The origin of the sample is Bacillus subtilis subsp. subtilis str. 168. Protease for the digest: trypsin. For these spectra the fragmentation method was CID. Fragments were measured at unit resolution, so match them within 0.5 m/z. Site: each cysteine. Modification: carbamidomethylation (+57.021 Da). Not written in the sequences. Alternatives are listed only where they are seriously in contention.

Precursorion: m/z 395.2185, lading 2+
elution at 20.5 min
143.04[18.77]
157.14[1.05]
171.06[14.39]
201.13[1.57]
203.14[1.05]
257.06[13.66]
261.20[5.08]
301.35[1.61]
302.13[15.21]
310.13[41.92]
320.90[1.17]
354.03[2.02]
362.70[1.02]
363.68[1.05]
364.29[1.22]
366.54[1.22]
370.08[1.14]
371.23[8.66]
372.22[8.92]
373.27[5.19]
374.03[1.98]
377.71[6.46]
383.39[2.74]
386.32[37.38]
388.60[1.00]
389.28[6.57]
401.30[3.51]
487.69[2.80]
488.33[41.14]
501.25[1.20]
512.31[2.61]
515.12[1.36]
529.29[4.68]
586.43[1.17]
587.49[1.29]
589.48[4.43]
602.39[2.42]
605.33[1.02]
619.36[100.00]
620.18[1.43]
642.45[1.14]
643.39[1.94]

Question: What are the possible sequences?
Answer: GLMVQNK, probability 0.99

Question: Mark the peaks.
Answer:
a2	143.04
b2	171.06
y2	261.20
b3	302.13
y5++	310.13
y3-H2O	371.23
y3-NH3	372.22
b4-H2O	383.39
parent-H2O++	386.32
y3	389.28
b4	401.30
y4	488.33
b5-NH3	512.31
b5	529.29
y5-NH3	602.39
y5	619.36
y5 iso1	620.18

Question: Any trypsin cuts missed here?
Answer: No, none.

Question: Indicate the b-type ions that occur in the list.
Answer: b2, b3, b4 and b5.

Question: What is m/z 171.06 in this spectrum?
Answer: At m/z 171.06 the ion is b2, which denotes the first 2 residues (GL), charge 1+.